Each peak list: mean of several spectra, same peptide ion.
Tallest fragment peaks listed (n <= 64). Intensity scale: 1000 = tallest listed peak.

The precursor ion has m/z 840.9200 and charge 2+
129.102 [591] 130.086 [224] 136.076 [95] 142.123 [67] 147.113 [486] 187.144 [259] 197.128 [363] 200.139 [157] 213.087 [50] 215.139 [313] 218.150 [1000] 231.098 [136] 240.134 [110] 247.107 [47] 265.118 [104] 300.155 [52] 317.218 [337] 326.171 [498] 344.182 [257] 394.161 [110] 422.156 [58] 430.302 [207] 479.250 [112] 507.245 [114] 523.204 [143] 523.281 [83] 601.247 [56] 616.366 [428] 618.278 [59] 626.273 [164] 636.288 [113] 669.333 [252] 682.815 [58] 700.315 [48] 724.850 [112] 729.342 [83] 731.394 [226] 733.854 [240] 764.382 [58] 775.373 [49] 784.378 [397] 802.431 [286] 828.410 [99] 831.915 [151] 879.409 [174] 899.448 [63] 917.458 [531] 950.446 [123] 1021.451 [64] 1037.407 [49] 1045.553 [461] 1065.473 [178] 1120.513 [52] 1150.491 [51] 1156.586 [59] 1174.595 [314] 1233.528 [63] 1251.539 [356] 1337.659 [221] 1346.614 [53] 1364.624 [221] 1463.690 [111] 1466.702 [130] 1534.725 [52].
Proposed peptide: ITEYEKDAN(deam)GELVAK
P(correct): 0.99
Other possibilities: none
Formula: C73H117N17O28
Share of listed intensity explained: 93%
Bonds covered: 13 of 14
Taxon: Escherichia coli
Stretches of unproven order: G10-E11
Annotation:
- 218.150: y(2)
- 129.102: y(1)-H2O
- 917.458: y(9)
- 326.171: b(3)-H2O
- 147.113: y(1)
- 1045.553: y(10)
- 616.366: y(6)
- 784.378: y(14)^2+
- 197.128: b(2)-H2O
- 1251.539: b(11)
- 317.218: y(3)
- 1174.595: y(11)
- 215.139: b(2)
- 802.431: y(8)
- 187.144: a(2)
- 344.182: b(3)
- 669.333: y(12)^2+
- 733.854: y(13)^2+
- 731.394: y(7)
- 130.086: y(1)-NH3
- 1364.624: b(12)
- 1337.659: y(12)
- 430.302: y(4)
- 1065.473: b(9)
- 879.409: b(7)
- 626.273: b(11)^2+
- 200.139: y(2)-H2O
- 831.915: p-H2O^2+
- 523.204: internal TEYE
- 231.098: internal TE
- 1466.702: y(13)
- 950.446: b(8)
- 507.245: b(4)
- 636.288: b(5)
- 724.850: y(13)-H2O^2+
- 479.250: a(4)
- 1463.690: b(13)
- 394.161: internal TEY
- 136.076: Y immonium
- 523.281: y(10)^2+
- 1233.528: b(11)-H2O
- 899.448: y(9)-H2O
- 618.278: b(5)-H2O
- 1156.586: y(11)-H2O
- 682.815: b(12)^2+
- 422.156: internal EYE
- 764.382: b(6)
- 1346.614: b(12)-H2O
- 1534.725: b(14)
- 300.155: internal GEL
- 213.087: internal TE-H2O
- 775.373: y(14)-H2O^2+

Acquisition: Sample origin: Escherichia coli. Fragmented using HCD.